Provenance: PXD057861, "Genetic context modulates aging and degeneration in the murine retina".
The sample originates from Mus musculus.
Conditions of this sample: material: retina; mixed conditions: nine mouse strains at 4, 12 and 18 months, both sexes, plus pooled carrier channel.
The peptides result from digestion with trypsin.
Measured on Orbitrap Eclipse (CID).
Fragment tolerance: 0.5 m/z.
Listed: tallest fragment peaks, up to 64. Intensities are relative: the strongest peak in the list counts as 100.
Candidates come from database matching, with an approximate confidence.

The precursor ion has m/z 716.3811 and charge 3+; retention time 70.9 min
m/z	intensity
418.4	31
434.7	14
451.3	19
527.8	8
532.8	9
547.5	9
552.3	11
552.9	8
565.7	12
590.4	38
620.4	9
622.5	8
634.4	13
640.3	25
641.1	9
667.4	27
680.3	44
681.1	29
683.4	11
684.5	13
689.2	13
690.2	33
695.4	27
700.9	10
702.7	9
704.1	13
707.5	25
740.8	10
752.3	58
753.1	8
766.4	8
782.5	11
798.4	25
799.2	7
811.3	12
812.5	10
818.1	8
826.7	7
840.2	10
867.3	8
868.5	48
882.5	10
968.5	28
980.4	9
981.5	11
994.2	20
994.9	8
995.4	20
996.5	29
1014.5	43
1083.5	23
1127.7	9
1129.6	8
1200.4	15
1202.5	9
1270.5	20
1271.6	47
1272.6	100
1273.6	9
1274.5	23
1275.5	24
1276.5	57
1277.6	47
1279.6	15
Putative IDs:
1. [TMTpro]-IESPHPVDWDDTK[TMTpro] | 99%
Calculated monoisotopic mass: 2146.1192 Da
Precursor mass error: +1.1 ppm
Cleavages seen: 10 of 12
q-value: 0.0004
From protein: ATP-dependent DNA/RNA helicase DHX36 (Dhx36, Q8VHK9)
Protein positions: 954-966
Order not fixed by the main ion series: P4-H5, P6-V7
Fragment ions:
418.4	b1+
451.3	y1+
532.8	b7++
547.5	b2+
552.3	y2+
590.4	b8++
634.4	b3+
640.3	y8++
667.4	y3+
683.4	b9++
740.8	b10++
782.5	y4+
798.4	b11++
868.5	b5+
968.5	y5+
1083.5	y6+
1279.6	y8+